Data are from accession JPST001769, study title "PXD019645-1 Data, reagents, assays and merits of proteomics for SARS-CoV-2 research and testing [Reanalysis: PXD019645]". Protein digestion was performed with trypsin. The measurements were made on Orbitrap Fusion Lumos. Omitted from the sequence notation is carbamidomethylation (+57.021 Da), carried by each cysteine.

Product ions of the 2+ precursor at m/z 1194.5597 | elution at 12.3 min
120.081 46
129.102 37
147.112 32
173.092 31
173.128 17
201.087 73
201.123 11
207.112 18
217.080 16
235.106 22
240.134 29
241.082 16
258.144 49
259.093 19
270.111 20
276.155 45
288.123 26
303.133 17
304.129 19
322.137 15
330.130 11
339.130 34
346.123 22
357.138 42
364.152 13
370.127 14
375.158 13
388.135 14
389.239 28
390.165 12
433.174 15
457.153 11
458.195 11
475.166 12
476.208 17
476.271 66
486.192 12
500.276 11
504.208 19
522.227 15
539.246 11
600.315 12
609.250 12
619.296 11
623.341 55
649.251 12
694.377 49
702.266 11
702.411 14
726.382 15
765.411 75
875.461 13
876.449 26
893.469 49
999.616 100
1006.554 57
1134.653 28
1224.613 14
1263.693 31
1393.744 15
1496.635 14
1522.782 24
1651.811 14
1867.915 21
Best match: AESSFSEEEEEKLQAAFSLEK
Reliability: confident, 99%
Molecular formula: C103H158N24O41
Theoretical neutral mass: 2387.1016 Da
Bonds covered: 13 of 20
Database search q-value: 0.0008
Order not fixed by the main ion series: A1-E2, S3-S6
Ions assigned:
- 147.112: y1
- 276.155: y2
- 389.239: y3
- 476.271: y4
- 623.341: y5
- 694.377: y6
- 765.411: y7
- 893.469: y8
- 1006.554: y9
- 1134.653: y10
- 1263.693: y11
- 201.087: b2
- 609.250: b6
- 129.102: y1-18
- 258.144: y2-18
- 875.461: y8-18
- 876.449: y8-17
- 270.111: b3-18
- 357.138: b4-18
- 504.208: b5-18
- 173.092: a2
- 173.128: int SL-28
- 201.123: int SL
- 207.112: int SF-28
- 217.080: int ES
- 235.106: int SF
- 241.082: int EE-18
- 259.093: int EE
- 304.129: int SSF-18
- 322.137: int SSF
- 346.123: int SEE
- 364.152: int FSE
- 370.127: int EEE-18
- 388.135: int EEE
- 475.166: int SEEE
- 120.081: immonium F